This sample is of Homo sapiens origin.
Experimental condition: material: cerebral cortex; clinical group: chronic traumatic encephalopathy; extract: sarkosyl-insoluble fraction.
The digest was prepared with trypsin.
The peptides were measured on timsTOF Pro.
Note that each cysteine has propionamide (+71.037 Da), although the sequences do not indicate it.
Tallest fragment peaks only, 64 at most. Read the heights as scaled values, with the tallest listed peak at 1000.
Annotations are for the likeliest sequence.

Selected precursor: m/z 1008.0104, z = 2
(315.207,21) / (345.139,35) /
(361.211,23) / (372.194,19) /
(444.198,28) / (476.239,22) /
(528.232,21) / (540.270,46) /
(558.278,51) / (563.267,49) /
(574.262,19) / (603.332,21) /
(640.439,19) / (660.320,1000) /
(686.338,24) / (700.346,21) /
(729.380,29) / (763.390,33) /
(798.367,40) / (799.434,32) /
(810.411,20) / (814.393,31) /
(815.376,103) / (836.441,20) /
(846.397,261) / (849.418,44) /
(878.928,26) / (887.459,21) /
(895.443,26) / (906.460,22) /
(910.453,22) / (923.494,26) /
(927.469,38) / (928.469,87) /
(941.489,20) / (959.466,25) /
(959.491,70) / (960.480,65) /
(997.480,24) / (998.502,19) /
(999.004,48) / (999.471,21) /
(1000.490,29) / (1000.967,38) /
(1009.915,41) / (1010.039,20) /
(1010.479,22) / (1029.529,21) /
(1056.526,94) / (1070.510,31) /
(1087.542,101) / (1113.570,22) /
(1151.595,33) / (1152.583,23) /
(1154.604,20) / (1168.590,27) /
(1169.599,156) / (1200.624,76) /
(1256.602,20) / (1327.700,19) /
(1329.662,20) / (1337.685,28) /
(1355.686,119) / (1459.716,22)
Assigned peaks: 361.211 [y3 +VDK]; 476.239 [y4 +D]; 563.267 [y5 +S]; 660.320 [y6 +P]; 846.397 [y7 +W]; 959.491 [y8 +L]; 1087.542 [y9 +Q]; 1200.624 [y10 +L]; 1329.662 [y11 +Q[Deamidated]]; 729.380 [y12^2 +Q]; 558.278 [b5]; 686.338 [b6 +Q]; 815.376 [b7 +Q[Deamidated]]; 928.469 [b8 +L]; 1056.526 [b9 +Q]; 1169.599 [b10 +L]; 1355.686 [b11 +W]; 941.489 [y8-18]; 1070.510 [y9-17]; 540.270 [b5-18]; 798.367 [b7-17]; 910.453 [b8-18]; 1151.595 [b10-18]; 1152.583 [b10-17]; 1337.685 [b11-18]; 1327.700 [a11]; 999.004 [precursor-18^2]; 999.471 [precursor-17^2]; 345.139 [internal SEQ]
Putative peptide: VELSEQQ[Deamidated]LQLWPSDVDK (0.98)
Elemental formula: C89H139N21O32; Calculated monoisotopic mass: 2013.9895 Da; Cleavages seen: 10 of 16; Protein: 2',3'-cyclic-nucleotide 3'-phosphodiesterase (CNP, P09543); Position in protein: 300-316; Precursor neutral mass: 2014.006 Da